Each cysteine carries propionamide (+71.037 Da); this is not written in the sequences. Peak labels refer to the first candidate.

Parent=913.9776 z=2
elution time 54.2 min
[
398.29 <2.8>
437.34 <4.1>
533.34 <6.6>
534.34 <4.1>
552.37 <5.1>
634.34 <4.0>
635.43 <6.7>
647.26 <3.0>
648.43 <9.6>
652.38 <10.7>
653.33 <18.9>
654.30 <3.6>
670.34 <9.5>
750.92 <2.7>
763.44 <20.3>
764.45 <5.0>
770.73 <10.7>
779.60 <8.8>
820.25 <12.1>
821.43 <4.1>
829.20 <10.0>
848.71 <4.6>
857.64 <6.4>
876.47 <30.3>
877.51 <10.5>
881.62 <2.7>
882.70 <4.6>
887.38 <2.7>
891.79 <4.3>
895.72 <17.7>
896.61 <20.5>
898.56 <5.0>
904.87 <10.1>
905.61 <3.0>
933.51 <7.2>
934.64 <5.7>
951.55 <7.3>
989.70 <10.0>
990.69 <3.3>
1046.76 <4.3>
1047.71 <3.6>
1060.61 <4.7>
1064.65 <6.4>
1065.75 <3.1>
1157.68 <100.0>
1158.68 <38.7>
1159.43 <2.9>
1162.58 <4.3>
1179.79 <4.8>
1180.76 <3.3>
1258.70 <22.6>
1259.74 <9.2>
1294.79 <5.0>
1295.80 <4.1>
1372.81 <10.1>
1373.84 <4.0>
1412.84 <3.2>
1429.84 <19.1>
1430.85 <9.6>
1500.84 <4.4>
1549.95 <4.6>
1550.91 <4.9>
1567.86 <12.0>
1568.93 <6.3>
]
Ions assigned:
* 533.34 = y5
* 648.43 = y6
* 763.44 = y7
* 876.47 = y8
* 989.70 = y9
* 1060.61 = y10
* 1157.68 = y11
* 1258.70 = y12
* 1372.81 = y13
* 1429.84 = y14
* 1500.84 = y15
* 750.92 = y15^2
* 779.60 = y16^2
* 829.20 = y17^2
* 857.64 = y18^2
* 398.29 = b5
* 670.34 = b8
* 951.55 = b11
* 1064.65 = b12
* 1179.79 = b13
* 1294.79 = b14
* 1567.86 = b17
* 1412.84 = y14-17
* 820.25 = y17-18^2
* 437.34 = b6-18
* 552.37 = b7-17
* 652.38 = b8-18
* 653.33 = b8-17
* 933.51 = b11-18
* 1046.76 = b12-18
* 1549.95 = b17-18
* 1550.91 = b17-17
* 904.87 = precursor-18^2
* 654.30 = b8-17 isotope
* 764.45 = y7 isotope
* 877.51 = y8 isotope
* 990.69 = y9 isotope
* 1065.75 = b12 isotope
* 1158.68 = y11 isotope
* 1180.76 = b13 isotope
* 1259.74 = y12 isotope
* 1295.80 = b14 isotope
* 1373.84 = y13 isotope
* 1430.85 = y14 isotope
* 1568.93 = b17 isotope
Peptide: IGVGAGNTPAIIDDSADIK
Estimated probability: 99%
Alternative assignments: none close
Modified residues: none
Molecular formula: C78H131N21O29
Mass error: -0.8 ppm
Bond coverage: 15 of 18
Protein's organism: Clostridioides difficile
Peptide ends: one end was not made by the enzyme

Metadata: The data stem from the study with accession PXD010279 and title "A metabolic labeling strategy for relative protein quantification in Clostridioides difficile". Species: Clostridioides difficile 630. Experimental condition: strain: 630Δerm; material: cells; extract: cytosolic protein fraction; medium: brain heart infusion (BHI) complex medium; time: late exponential phase; internal standard: 15N-labelled cells grown on 15N-CDCM. Protein digestion was performed with trypsin. MS/MS on LTQ Orbitrap Velos, fragmentation by CID. Fragment tolerance: 0.5 m/z.